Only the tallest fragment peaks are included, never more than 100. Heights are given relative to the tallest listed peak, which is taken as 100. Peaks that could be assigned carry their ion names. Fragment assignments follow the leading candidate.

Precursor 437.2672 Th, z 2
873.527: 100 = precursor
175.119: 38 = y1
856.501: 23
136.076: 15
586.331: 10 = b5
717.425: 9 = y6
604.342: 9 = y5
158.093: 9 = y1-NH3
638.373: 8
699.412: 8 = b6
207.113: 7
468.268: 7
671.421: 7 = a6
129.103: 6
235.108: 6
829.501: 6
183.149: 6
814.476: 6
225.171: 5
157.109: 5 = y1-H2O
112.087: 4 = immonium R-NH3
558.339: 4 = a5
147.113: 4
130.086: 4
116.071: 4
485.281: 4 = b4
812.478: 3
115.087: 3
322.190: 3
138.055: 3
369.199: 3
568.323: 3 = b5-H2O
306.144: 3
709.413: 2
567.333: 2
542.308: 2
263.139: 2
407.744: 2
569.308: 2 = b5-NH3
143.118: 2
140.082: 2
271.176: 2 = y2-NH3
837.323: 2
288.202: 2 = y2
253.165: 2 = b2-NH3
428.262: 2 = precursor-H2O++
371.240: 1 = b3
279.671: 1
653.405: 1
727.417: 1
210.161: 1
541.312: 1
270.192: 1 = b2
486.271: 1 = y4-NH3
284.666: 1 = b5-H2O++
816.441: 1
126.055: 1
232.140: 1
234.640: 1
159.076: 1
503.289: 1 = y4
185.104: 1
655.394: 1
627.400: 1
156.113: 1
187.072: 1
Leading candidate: RITNTLR
Assignment confidence: 99%
Mods: none | Precursor error: +0.7 ppm | Matched intensity: 58% | Backbone bonds with an ion: 6 of 6 | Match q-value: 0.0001 | Source protein: Flagellar hook-associated protein 2 (fliD, P39738) | Organism: Bacillus subtilis | Precursor neutral mass: 872.520 Da

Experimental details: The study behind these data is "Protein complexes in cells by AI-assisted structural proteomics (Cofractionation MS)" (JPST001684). Sample source (organism): Bacillus subtilis subsp. subtilis str. 168. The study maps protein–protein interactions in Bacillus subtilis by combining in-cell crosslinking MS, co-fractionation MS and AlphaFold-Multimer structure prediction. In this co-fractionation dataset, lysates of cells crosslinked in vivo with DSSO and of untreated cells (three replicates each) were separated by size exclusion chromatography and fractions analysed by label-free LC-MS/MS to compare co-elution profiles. The protease here was trypsin. Instrument used: Q Exactive.